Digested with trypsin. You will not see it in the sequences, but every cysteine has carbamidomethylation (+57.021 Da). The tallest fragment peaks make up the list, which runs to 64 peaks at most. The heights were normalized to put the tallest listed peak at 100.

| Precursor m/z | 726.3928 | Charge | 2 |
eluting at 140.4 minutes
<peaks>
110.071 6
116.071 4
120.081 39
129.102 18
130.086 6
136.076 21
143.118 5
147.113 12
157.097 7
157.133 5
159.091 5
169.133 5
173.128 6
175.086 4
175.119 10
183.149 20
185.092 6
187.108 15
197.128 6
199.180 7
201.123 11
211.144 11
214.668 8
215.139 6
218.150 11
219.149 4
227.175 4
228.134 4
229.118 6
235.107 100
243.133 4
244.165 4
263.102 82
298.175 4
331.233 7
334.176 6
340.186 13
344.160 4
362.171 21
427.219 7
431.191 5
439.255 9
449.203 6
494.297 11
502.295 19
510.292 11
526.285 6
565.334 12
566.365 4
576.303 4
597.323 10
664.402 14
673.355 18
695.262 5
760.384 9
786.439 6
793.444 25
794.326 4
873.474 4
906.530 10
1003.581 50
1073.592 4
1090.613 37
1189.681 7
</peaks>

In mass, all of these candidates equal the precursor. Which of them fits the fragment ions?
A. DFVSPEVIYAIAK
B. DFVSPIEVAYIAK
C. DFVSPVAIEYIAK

B

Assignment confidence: 99%
What each peak is: y1 at 147.113 | y2 at 218.150 | y3 at 331.233 | y4 at 494.297 | y5 at 565.334 | y6 at 664.402 | y7 at 793.444 | y8 at 906.530 | y9 at 1003.581 | y9++ at 502.295 | y10 at 1090.613 | y11 at 1189.681 | b2 at 263.102 | b3 at 362.171 | b4 at 449.203 | y1-H2O at 129.102 | y1-NH3 at 130.086 | y2-NH3 at 201.123 | y10-NH3 at 1073.592 | b3-H2O at 344.160 | b4-H2O at 431.191 | a2 at 235.107 | a3 at 334.176 | int SP-CO at 157.097 | int PI-CO at 183.149 | int SP at 185.092 | int VS at 187.108 | int PI at 211.144 | int IE-CO at 215.139 | int EV at 229.118 | int IE at 243.133 | int SPI at 298.175 | int PIE at 340.186 | int SPIE at 427.219 | int PIEV at 439.255 | int PIEVA at 510.292 | int PIEVAY at 673.355 | imm F at 120.081 | imm Y at 136.076